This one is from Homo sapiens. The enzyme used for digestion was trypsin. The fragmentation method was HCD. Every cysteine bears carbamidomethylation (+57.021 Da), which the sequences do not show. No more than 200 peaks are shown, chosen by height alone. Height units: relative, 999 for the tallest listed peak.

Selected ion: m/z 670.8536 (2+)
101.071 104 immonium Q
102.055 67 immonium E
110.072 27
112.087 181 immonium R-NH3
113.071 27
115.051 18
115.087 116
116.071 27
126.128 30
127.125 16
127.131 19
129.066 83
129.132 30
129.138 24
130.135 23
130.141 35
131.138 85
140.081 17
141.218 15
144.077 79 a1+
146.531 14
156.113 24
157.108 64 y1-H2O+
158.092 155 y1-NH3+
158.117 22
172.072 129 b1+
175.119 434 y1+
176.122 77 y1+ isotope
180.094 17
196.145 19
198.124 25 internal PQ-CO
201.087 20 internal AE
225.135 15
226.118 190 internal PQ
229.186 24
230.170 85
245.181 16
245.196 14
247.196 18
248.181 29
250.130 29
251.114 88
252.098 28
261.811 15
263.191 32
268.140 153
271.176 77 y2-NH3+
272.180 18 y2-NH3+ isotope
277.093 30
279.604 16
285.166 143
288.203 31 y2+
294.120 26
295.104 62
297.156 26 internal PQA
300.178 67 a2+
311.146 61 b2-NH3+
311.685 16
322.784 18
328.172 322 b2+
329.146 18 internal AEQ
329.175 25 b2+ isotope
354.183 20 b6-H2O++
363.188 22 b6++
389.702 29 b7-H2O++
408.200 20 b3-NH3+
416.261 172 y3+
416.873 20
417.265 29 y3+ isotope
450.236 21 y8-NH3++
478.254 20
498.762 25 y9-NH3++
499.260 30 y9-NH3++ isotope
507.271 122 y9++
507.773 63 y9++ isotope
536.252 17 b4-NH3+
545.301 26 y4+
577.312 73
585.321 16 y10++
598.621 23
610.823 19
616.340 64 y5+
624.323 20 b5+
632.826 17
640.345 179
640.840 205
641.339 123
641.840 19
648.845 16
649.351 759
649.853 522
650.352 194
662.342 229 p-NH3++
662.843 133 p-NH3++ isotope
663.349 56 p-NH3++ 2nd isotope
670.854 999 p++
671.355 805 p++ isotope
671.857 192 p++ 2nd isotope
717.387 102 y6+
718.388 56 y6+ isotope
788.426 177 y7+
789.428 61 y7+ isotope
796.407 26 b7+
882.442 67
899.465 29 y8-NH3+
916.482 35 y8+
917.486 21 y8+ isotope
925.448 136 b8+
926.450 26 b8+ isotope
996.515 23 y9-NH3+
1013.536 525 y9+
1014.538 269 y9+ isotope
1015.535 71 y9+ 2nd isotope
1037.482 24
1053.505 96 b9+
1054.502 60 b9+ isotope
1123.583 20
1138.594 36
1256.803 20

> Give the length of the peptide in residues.
It has 11 residues.

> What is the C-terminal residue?
Arginine, i.e. R.

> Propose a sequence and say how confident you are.
1. (carb)-QRPQATAEQIR (confidence 99%)